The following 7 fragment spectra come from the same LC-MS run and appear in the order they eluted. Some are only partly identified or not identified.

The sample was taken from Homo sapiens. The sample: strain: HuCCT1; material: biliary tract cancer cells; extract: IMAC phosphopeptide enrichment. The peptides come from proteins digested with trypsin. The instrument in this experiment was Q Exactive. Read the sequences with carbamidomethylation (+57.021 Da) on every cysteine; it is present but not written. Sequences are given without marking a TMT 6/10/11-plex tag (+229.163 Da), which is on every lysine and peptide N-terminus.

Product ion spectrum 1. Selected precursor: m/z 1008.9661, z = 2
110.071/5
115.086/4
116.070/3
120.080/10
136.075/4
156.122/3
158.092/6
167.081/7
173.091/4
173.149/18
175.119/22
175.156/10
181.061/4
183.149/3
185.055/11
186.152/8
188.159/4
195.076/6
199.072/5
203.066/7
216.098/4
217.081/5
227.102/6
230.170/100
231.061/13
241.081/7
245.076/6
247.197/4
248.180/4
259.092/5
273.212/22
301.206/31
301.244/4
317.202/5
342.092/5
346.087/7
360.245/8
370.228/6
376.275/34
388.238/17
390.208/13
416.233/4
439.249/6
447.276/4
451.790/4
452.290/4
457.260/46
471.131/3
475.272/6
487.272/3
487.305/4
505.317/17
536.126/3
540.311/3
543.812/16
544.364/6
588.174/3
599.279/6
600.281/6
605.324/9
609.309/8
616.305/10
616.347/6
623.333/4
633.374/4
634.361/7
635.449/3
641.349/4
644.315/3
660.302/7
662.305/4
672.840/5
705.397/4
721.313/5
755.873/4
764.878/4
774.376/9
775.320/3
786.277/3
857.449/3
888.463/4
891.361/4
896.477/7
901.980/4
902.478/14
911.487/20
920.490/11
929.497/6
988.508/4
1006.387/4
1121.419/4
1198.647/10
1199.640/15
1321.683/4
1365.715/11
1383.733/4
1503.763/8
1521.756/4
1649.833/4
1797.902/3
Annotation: 175.119: y(1) +R; 390.208: y(3) +SQ; 616.305: y(5) +PE; 774.376: y(7) +GT; 988.508: y(9) +TI; 1198.647: y(11) +PL; 301.206: b(1) +A; 388.238: b(2) +S; 158.092: y(1)-NH3; 599.279: y(5)-NH3; 370.228: b(2)-H2O; 457.260: b(3)-H3PO4; 721.313: b(5)-H3PO4; 273.212: a(1); 360.245: a(2); 230.170: whole tag
Rank 1: ASS[Phospho]PS[Phospho]PLTIGTPESQR
Certainty: 0.95
Precursor mass error: +0.4 ppm | Intensity explained: 37% | Taxon: Homo sapiens

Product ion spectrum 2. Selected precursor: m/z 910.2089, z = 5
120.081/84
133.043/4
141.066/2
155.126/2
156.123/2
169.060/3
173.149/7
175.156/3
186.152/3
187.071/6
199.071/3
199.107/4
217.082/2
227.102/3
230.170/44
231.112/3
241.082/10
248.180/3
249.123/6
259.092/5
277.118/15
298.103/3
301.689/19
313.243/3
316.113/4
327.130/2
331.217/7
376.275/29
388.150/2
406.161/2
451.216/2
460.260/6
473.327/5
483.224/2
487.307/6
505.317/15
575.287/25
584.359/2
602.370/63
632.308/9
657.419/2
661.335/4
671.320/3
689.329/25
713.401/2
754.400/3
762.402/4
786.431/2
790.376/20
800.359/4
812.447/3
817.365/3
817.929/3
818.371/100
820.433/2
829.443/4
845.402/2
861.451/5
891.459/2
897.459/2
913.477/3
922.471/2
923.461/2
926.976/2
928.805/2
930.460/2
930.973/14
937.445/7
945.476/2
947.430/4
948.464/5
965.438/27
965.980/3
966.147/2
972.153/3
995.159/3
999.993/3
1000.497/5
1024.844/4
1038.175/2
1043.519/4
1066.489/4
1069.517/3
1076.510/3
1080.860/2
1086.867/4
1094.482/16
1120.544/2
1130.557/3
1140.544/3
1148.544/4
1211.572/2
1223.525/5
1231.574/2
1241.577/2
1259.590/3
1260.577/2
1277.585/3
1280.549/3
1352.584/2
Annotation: 376.275: y(1) +K; 505.317: y(2) +E; 602.370: y(3) +P; 301.689: y(3)^2; 762.402: y(4) +C; 948.464: y(6) +EG; 1148.544: y(8) +AE; 1277.585: y(9) +E; 817.929: y(10)^2 +K; 930.973: y(12)^2 +PE; 331.217: b(1) +T; 460.260: b(2) +E; 575.287: b(3) +D; 632.308: b(4) +G; 689.329: b(5) +G; 818.371: b(6) +E; 965.438: b(7) +F; 1094.482: b(8) +E; 1223.525: b(9) +E; 1280.549: b(10) +G; 487.307: y(2)-H2O; 584.359: y(3)-H2O; 930.460: y(6)-H2O; 671.320: b(5)-H2O; 800.359: b(6)-H2O; 947.430: b(7)-H2O; 661.335: a(5); 790.376: a(6); 937.445: a(7); 1066.489: a(8); 169.060: int GE-H2O; 187.071: int GE; 199.071: int ES-H2O; 199.107: int PE-CO; 217.082: int ES; 227.102: int PE; 241.082: int EE-H2O; 249.123: int EF-CO; 259.092: int EE; 277.118: int EF; 298.103: int EEG-H2O; 316.113: int EEG; 388.150: int EFE-H2O; 406.161: int EFE; 713.401: int PEKE; 913.477: int PEKEAE; 120.081: Imm-F; 133.043: Imm-C(cam); 230.170: whole tag
Rank 1: TEDGGEFEEGAS[Phospho]ENNAKESS[Phospho]PEKEAEEGCPEK
Certainty: 0.55
Close rivals: TEDGGEFEEGASENNAKES[Phospho]S[Phospho]PEKEAEEGCPEK - 0.35; TEDGGEFEEGAS[Phospho]ENNAKES[Phospho]SPEKEAEEGCPEK - 0.10
The doubt is over which residue is modified.
Taxon: Homo sapiens

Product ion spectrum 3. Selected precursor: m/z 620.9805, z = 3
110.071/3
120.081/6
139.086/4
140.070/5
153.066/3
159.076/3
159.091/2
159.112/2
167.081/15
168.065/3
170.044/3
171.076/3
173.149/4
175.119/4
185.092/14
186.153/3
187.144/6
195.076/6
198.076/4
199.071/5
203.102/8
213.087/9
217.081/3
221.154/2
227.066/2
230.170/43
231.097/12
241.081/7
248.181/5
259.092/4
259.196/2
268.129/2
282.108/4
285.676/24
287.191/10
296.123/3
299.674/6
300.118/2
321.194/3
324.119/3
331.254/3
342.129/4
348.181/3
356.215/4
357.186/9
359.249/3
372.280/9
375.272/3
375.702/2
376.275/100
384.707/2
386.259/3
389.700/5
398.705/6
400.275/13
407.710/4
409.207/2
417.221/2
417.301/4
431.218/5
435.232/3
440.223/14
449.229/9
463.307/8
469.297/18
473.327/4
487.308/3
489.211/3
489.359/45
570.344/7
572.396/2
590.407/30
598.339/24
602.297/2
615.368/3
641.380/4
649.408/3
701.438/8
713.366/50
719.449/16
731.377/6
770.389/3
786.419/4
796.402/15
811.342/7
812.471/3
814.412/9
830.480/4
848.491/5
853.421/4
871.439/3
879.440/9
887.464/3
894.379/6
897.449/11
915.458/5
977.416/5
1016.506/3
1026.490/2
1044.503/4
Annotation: 376.275: y(1) +K; 489.359: y(2) +L; 590.407: y(3) +T; 719.449: y(4) +E; 848.491: y(5) +E; 287.191: b(1) +G; 400.275: b(2) +L; 811.342: b(5) +S[Phospho]ED; 359.249: y(1)-NH3; 572.396: y(3)-H2O; 701.438: y(4)-H2O; 830.480: y(5)-H2O; 469.297: b(3)-H3PO4; 598.339: b(4)-H3PO4; 713.366: b(5)-H3PO4; 814.412: b(6)-H3PO4; 894.379: b(6)-H2O; 915.458: b(7)-H3PO4; 1044.503: b(8)-H3PO4; 259.196: a(1); 372.280: a(2); 185.092: int TT-H2O; 199.071: int DT-H2O; 203.102: int TT; 213.087: int TE-H2O; 217.081: int DT; 231.097: int TE; 241.081: int EE-H2O; 259.092: int EE; 230.170: whole tag
Rank 1: GLS[Phospho]EDTTEETLK
Certainty: 0.99
Precursor mass error: +1.4 ppm | Intensity explained: 59% | Taxon: Homo sapiens

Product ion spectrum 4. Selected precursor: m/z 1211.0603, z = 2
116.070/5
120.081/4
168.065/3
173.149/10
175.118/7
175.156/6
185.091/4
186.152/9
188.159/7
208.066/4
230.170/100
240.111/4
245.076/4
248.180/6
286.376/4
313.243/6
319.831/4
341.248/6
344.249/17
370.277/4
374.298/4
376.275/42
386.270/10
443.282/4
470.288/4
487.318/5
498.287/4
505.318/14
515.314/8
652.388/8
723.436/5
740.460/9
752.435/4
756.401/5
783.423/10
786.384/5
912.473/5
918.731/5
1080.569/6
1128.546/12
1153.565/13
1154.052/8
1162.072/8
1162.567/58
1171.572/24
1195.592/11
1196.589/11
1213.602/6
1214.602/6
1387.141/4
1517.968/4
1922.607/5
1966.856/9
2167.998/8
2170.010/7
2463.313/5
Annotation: 376.275: y(1) +K; 505.318: y(2) +E; 652.388: y(3) +F; 783.423: y(4) +M; 912.473: y(5) +E; 1128.546: y(7) +SE; 386.270: b(1) +R; 515.314: b(2) +E; 498.287: b(2)-NH3; 1080.569: b(9)-H3PO4; 1195.592: b(10)-H3PO4; 487.318: a(2); 1162.072: prec-H3PO4^2; 120.081: Imm-F; 230.170: whole tag; 1196.589: b(10)-H3PO4 isotope
Rank 1: REGPVGGES[Phospho]DSEEMFEK
Certainty: 0.75
Close rivals: REGPVGGESDS[Phospho]EEMFEK - 0.25
The doubt is over which residue is modified.
Taxon: Homo sapiens

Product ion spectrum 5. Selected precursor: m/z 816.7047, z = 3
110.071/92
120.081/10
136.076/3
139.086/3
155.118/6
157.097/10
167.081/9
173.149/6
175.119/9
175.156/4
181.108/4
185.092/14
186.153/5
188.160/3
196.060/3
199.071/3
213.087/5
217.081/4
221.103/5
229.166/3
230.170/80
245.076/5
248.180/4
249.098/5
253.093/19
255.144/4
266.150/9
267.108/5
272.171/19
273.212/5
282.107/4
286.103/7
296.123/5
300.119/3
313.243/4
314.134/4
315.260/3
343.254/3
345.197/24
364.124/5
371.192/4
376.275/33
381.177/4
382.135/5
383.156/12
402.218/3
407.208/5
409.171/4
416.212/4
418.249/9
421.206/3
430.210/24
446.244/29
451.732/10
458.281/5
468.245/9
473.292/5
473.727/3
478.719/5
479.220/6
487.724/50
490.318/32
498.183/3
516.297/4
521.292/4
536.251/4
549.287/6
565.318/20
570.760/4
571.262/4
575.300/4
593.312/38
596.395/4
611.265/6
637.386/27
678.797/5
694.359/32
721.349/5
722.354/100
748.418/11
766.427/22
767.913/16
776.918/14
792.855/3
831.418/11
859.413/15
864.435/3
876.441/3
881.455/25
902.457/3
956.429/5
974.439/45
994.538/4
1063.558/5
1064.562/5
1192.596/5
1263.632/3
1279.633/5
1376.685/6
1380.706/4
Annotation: 376.275: y(1) +K; 490.318: y(2) +N; 637.386: y(3) +F; 766.427: y(4) +E; 881.455: y(5) +D; 994.538: y(6) +I; 345.197: b(1) +D; 446.244: b(2) +T; 593.312: b(3) +F; 722.354: b(4) +E; 859.413: b(5) +H; 430.210: b(5)^2; 974.439: b(6) +D; 487.724: b(6)^2; 536.251: b(7)^2 +P; 473.292: y(2)-NH3; 748.418: y(4)-H2O; 864.435: y(5)-NH3; 1063.558: y(7)-H2O; 1192.596: y(8)-H2O; 1279.633: y(9)-H3PO4; 1376.685: y(10)-H3PO4; 575.300: b(3)-H2O; 421.206: b(5)-H2O^2; 956.429: b(6)-H2O; 478.719: b(6)-H2O^2; 570.760: b(8)-H3PO4^2; 678.797: b(10)-H3PO4^2; 792.855: b(12)-H3PO4^2; 418.249: a(2); 565.318: a(3); 694.359: a(4); 831.418: a(5); 185.092: int DP-CO; 199.071: int ES-H2O; 213.087: int DP; 217.081: int ES; 245.076: int DE; 249.098: int EH-H2O; 253.093: int HD; 267.108: int EH; 364.124: int EHD-H2O; 382.135: int EHD; 110.071: Imm-H; 120.081: Imm-F; 230.170: whole tag; 479.220: b(6)-H2O^2 isotope; 571.262: b(8)-H3PO4^2 isotope; 1064.562: y(7)-H2O isotope
Rank 1: DTFEHDPS[Phospho]ESIDEFNK
Certainty: 0.65
Close rivals: DTFEHDPSES[Phospho]IDEFNK - 0.30
The doubt is over which residue is modified.
Taxon: Homo sapiens

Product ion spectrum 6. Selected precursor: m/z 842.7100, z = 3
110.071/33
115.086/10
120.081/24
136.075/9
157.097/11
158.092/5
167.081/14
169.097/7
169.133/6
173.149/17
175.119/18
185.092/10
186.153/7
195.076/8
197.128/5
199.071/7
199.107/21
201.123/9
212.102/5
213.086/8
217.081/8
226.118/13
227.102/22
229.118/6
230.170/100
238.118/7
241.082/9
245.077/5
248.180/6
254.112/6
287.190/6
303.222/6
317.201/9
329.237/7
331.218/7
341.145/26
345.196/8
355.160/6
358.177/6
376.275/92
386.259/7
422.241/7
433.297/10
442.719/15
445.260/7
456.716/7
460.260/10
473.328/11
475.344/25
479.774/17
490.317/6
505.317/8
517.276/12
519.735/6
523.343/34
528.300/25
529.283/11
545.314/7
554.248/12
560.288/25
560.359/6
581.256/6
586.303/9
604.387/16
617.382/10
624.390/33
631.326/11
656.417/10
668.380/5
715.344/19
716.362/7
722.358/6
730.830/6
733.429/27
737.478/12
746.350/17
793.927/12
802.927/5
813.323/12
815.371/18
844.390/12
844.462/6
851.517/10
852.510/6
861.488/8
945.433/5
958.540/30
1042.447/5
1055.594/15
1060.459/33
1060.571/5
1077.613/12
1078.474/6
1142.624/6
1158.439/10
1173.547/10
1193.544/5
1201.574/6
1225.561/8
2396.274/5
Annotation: 376.275: y(1) +K; 523.343: y(2) +F; 624.390: y(3) +T; 737.478: y(4) +L; 851.517: y(5) +N; 1077.613: y(7) +PE; 317.201: b(1) +S; 445.260: b(2) +Q; 560.288: b(3) +D; 631.326: b(4) +A; 746.350: b(5) +D; 815.371: b(6)-H3PO4; 226.118: int GAP; 341.145: int PEN; 355.160: int GAPE; 120.081: Imm-F; 230.170: whole tag
Rank 1: SQDADS[Phospho]PGS[Phospho]SGAPENLTFK
Certainty: 0.50
Close rivals: SQDADS[Phospho]PGSS[Phospho]GAPENLTFK - 0.50
The doubt is over which residue is modified.
Taxon: Homo sapiens

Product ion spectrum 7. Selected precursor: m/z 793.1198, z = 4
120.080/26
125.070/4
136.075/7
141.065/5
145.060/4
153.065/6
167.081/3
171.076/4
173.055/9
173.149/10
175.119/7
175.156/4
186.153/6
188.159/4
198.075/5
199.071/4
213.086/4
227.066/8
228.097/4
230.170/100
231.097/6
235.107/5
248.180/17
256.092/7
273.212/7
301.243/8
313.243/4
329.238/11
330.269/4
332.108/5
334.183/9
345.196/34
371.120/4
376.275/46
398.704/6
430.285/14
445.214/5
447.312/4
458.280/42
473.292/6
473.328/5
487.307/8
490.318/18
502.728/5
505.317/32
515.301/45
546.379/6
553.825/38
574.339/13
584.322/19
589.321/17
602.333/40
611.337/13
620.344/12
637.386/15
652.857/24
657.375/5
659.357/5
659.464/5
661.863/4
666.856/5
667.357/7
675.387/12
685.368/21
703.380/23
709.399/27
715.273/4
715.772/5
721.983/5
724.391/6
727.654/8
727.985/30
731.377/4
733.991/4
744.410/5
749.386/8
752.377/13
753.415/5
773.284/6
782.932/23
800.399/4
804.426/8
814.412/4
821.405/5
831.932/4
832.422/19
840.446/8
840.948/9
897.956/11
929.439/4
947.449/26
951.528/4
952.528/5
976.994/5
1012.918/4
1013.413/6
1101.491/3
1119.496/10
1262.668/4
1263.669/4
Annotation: 376.275: y(1) +K; 505.317: y(2) +E; 620.344: y(3) +D; 749.386: y(4) +E; 553.825: y(5)^2 +K; 611.337: y(6)^2 +D; 345.196: b(1) +D; 458.280: b(2) +L; 515.301: b(3) +G; 602.333: b(4) +S; 703.380: b(5) +T; 832.422: b(6) +E; 947.449: b(7) +D; 1119.496: b(9) +GD; 731.377: y(4)-H2O; 652.857: y(7)-H3PO4^2; 709.399: y(8)-H3PO4^2; 782.932: y(9)-H3PO4^2; 840.446: y(10)-H3PO4^2; 897.956: y(11)-H3PO4^2; 976.994: y(13)-H3PO4^2; 584.322: b(4)-H2O; 685.368: b(5)-H2O; 814.412: b(6)-H2O; 929.439: b(7)-H2O; 1101.491: b(9)-H2O; 430.285: a(2); 487.307: a(3); 574.339: a(4); 675.387: a(5); 804.426: a(6); 145.060: int GS; 173.055: int DG; 213.086: int TE-H2O; 231.097: int TE; 332.108: int TDD; 473.292: int DK; 120.080: Imm-F; 230.170: whole tag; 840.948: y(10)-H3PO4^2 isotope
Rank 1: DLGSTEDGDGTDDFLT[Phospho]DKEDEK
Certainty: 0.99
Precursor mass error: +0.7 ppm | Intensity explained: 66% | Taxon: Homo sapiens